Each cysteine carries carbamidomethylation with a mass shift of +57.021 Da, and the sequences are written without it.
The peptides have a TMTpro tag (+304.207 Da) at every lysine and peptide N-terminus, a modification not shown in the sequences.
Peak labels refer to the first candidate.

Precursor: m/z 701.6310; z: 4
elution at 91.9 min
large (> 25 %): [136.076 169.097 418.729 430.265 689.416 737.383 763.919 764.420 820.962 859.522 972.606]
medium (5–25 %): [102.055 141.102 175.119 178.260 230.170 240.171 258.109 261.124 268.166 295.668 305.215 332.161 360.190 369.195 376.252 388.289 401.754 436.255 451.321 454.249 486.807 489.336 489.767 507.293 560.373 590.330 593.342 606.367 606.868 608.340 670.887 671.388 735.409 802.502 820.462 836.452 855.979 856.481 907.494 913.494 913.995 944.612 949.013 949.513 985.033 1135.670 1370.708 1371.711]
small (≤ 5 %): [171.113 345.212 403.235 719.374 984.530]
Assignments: 175.119 y1, 593.342 y5, 606.367 y7++, 670.887 y8++, 735.409 y9++, 763.919 y10++, 820.462 y11++, 855.979 y12++, 913.494 y13++, 949.013 y14++, 984.530 y15++, 436.255 b1, 507.293 b2, 608.340 b3, 737.383 b4, 836.452 b5, 907.494 b6, 590.330 b3-H2O, 719.374 b4-H2O, 258.109 internal-AAD, 102.055 Imm-E, 136.076 Imm-Y, 305.215 whole tag, 606.868 y7++ isotope, 671.388 y8++ isotope, 764.420 y10++ isotope, 820.962 y11++ isotope, 856.481 y12++ isotope, 913.995 y13++ isotope
Proposed peptide: MATEVAADALGEEWKGYVVR
ID confidence: very strong, 99%
PTMs: only the fixed ones
Chemical formula: C113[13C]14H201N27[15N]4O37S
Theoretical neutral mass: 2802.4871 Da
Error: +2.8 ppm
Explained intensity: 46%
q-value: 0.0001
Protein match: Small ribosomal subunit protein eS6 (Rps6, P62754)
Protein positions: 32-51
Species: Mus musculus
Observed mass: 2802.495 Da

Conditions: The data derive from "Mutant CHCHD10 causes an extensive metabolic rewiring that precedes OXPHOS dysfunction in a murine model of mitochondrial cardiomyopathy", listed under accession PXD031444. organism=Mus musculus. Sample details: material: heart. The peptides come from proteins digested with trypsin. For these measurements the instrument was Orbitrap Fusion Lumos and fragmentation was done by HCD.